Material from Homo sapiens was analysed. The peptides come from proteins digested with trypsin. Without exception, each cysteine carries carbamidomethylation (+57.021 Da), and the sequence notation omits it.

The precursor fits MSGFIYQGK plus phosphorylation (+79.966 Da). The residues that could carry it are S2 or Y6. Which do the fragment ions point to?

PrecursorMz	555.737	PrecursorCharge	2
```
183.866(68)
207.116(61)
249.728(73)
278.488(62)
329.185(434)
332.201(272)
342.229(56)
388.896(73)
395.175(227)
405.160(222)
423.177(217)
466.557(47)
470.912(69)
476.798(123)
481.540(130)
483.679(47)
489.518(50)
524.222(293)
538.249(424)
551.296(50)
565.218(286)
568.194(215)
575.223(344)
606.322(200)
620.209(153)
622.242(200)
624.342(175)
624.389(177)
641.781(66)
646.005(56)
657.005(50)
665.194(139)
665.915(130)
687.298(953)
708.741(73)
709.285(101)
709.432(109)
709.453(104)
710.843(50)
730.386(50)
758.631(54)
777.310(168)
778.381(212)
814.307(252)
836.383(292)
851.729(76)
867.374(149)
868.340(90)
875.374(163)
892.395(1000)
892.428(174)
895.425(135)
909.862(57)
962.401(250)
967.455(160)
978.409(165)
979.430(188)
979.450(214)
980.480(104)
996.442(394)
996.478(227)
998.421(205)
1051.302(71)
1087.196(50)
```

The modification is placed on Y6, which gives MSGFIY(+79.97)QGK. A fit to b4 at 423.177, y4 at 575.223 and y7 at 892.395 is obtained with Y6 and not with S2.

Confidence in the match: 98%
Ion assignments:
m/z 575.223: y4
m/z 892.395: y7
m/z 979.430: y8
m/z 423.177: b4
m/z 875.374: y7-NH3
m/z 962.401: y8-NH3
m/z 405.160: b4-H2O
m/z 395.175: a4